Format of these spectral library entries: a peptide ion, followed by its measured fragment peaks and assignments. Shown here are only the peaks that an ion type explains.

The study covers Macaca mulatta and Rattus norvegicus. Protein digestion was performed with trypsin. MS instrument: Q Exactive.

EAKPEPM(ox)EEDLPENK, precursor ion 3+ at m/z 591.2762
[
1) 129.1019=999 y1-H2O
2) 130.0861=166 y1-NH3
3) 147.1122=301 y1
4) 244.1284=155 y4 2+
5) 261.1552=364 y2
6) 317.6630=107 b6-H2O 2+
7) 341.1442=102 internal-PEN
8) 470.2223=107 y4-NH3
9) 487.2490=866 y4
10) 537.2659=486 b5-H2O
11) 555.2706=134 b5
12) 600.3336=264 y5
13) 618.2060=91 internal-PM(ox)EED
14) 634.3181=92 b6-H2O
15) 715.3623=231 y6
16) 844.4008=140 y7
17) 973.4488=140 y8
18) 1154.4678=88 b10-H2O
]
Conf.: near certain

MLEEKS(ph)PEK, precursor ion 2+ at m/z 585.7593
[
1) 84.0812=71 immonium K-NH3
2) 86.0967=95 immonium L/I
3) 102.0550=19 immonium E
4) 104.0530=353 immonium M
5) 129.1021=185 y1-H2O
6) 130.0859=77 y1-NH3
7) 147.1125=107 y1
8) 215.1388=22 internal-LE-CO
9) 217.1364=999 a2
10) 227.1017=18 internal-PE
11) 243.1332=36 internal-LE
12) 245.1311=244 b2
13) 258.1426=36 y2-H2O
14) 276.1548=19 y2
15) 355.1984=13 y3-H2O
16) 373.2076=233 y3
17) 374.1732=55 b3
18) 414.7055=18 y7-H3PO4 2+
19) 442.2285=309 y4-H3PO4
20) 454.6913=17 y7-H2O 2+
21) 471.2545=66 y8-H3PO4 2+
22) 503.2162=40 b4
23) 520.2402=14 y8 2+
24) 520.7374=17 y8 2+ M+1
25) 536.7701=93 prec-H3PO4 2+
26) 540.2037=20 y4
27) 570.3259=72 y5-H3PO4
28) 631.3131=21 b5
29) 668.3001=19 y5
30) 699.3654=83 y6-H3PO4
31) 779.3303=42 y6-H2O
32) 828.4066=230 y7-H3PO4
33) 908.3690=103 y7-H2O
34) 926.3804=113 y7
35) 941.4864=59 y8-H3PO4
36) 1039.4653=47 y8
]
Conf.: near certain

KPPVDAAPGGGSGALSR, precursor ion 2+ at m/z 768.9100
[
1) 159.0754=33 internal-DA-CO
2) 175.1190=76 y1
3) 187.0710=88 internal-DA
4) 195.1114=36 internal-PP
5) 201.1228=38 internal-LS
6) 208.1438=68 b2-H2O
7) 209.1276=33 b2-NH3
8) 226.1539=129 b2
9) 294.1791=51 internal-PPV
10) 305.1966=52 b3-H2O
11) 312.1552=56 internal-PVD
12) 383.1926=49 internal-PVDA
13) 409.2076=134 internal-PPVD
14) 454.2269=53 internal-PVDAA
15) 480.2470=49 internal-PPVDA
16) 537.3030=87 b5
17) 551.2811=127 internal-PPVDAA
18) 656.3360=44 y15 2+
19) 679.3764=110 b7
20) 704.8606=999 y16 2+
21) 759.9005=114 prec-H2O 2+
22) 760.4049=142 prec-NH3 2+
23) 761.3810=31 y9
24) 858.4395=669 y10
25) 929.4769=158 y11
26) 1000.5122=314 y12
27) 1115.5413=171 y13
28) 1214.6061=92 y14
29) 1311.6616=567 y15
30) 1408.7166=49 y16
]
Conf.: near certain

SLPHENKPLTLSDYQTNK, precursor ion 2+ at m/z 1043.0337
[
1) 147.1123=88 y1
2) 173.1281=150 a2
3) 201.1224=45 b2
4) 207.1229=143 internal-PH-CO
5) 235.1182=671 internal-PH
6) 244.1277=38 y2-NH3
7) 261.1552=184 y2
8) 292.1276=42 internal-YQ
9) 362.2025=345 y3
10) 364.1608=284 internal-PHE
11) 435.2333=166 b4
12) 472.2465=37 y4-H2O
13) 473.2340=98 y4-NH3
14) 478.2043=196 internal-PHEN
15) 490.2605=126 y4
16) 509.2441=97 internal-HENK
17) 564.2763=215 b5
18) 606.2971=511 internal-PHENK
19) 653.3229=415 y5
20) 678.3104=141 b6
21) 768.3511=105 y6
22) 806.4124=226 b7
23) 855.3831=228 y7
24) 894.4378=41 y15 2+
25) 894.9417=75 y15 2+ M+1
26) 933.9747=90 y16-H2O 2+
27) 934.4626=191 y16-NH3 2+
28) 942.9734=615 y16 2+
29) 968.4624=134 y8
30) 1034.0164=44 prec-H2O 2+
31) 1034.5227=133 prec-NH3 2+
32) 1069.5065=160 y9
33) 1117.5985=91 b10
34) 1261.6318=77 y11-H2O
35) 1262.6321=96 y11-NH3
36) 1279.6512=999 y11
37) 1407.7484=136 y12
38) 1432.7474=143 b13
39) 1521.7828=232 y13
40) 1633.8118=45 y14-NH3
41) 1650.8273=146 y14
42) 1723.8455=89 b15
43) 1787.8898=83 y15
]
Conf.: near certain

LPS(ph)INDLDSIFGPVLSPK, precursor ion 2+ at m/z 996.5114
[
1) 183.1481=215 a2
2) 211.1438=396 b2
3) 244.1640=950 y2
4) 280.1620=683 b3-H3PO4
5) 298.1745=470 internal-LSP
6) 331.1949=773 y3
7) 426.2692=432 y4-H2O
8) 679.4091=468 y7-H2O
9) 697.4226=829 y7
10) 826.4747=650 y8-H2O
11) 844.4878=999 y8
12) 1044.6035=843 y10
13) 1141.6350=533 y11-H2O
14) 1159.6254=629 y11
15) 1272.7123=383 y12
16) 1484.7706=235 y14-NH3
17) 1501.7894=498 y14
]
Conf.: near certain